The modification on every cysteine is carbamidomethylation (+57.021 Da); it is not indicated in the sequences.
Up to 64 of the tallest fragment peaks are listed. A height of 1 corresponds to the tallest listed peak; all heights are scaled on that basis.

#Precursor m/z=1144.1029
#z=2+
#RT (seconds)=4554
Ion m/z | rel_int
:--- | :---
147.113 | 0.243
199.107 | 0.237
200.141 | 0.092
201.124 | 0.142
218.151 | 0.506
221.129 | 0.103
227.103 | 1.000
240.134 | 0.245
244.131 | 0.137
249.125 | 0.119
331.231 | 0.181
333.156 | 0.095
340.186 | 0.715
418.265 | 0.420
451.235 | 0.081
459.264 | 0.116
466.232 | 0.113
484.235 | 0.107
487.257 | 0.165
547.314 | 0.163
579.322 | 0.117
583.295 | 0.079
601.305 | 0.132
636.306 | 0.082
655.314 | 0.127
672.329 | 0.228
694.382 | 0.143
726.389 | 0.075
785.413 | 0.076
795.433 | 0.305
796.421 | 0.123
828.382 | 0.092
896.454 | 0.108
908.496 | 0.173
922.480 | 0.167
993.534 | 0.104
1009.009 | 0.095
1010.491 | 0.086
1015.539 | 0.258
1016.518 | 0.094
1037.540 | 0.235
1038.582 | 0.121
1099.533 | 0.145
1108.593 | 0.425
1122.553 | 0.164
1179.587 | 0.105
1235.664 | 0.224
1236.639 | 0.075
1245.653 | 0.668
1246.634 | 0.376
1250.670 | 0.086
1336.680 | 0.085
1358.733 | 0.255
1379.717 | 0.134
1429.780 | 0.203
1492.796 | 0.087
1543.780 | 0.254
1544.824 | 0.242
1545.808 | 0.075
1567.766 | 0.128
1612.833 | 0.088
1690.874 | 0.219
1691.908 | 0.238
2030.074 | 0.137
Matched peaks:
147.113  y1
218.151  y2
331.231  y3
418.265  y4
547.314  y5
694.382  y6
795.433  y7
908.496  y8
1037.540  y9
1108.593  y10
1245.653  y11
1358.733  y12
1429.780  y13
1690.874  y15
2030.074  y18
1015.539  y18++
484.235  b5
1250.670  b12
1379.717  b13
1492.796  b14
200.141  y2-H2O
201.124  y2-NH3
240.134  b3-H2O
466.232  b5-H2O
579.322  b6-H2O
726.389  b7-H2O
199.107  PE-CO internal
221.129  TF-CO internal
227.103  PE internal
249.125  TF internal
333.156  FNA internal
340.186  IPE internal
451.235  LHAE internal
487.257  PELF internal
601.305  PELFN internal
Hits:
1. GSIPELFNALHAEITFESLAK	99%
Modified residues: none
Chemical formula: C105H163N25O32
Theoretical neutral mass: 2286.1896 Da
Precursor mass error: +0.7 ppm
Intensity explained: 67%
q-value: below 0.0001
Protein match: ATP synthase subunit beta (atpD, P9WPU5)
Residues: 38-58
Neutral mass: 2286.191 Da

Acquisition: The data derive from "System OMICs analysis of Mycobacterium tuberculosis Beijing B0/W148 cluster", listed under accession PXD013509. Sample origin: Mycobacterium tuberculosis. The sample: material: cells; medium: Middlebrook 7H9 with OADC; extract: whole-cell lysate, in-gel trypsin digest. Digestion was done with trypsin. Which instrument? Q Exactive.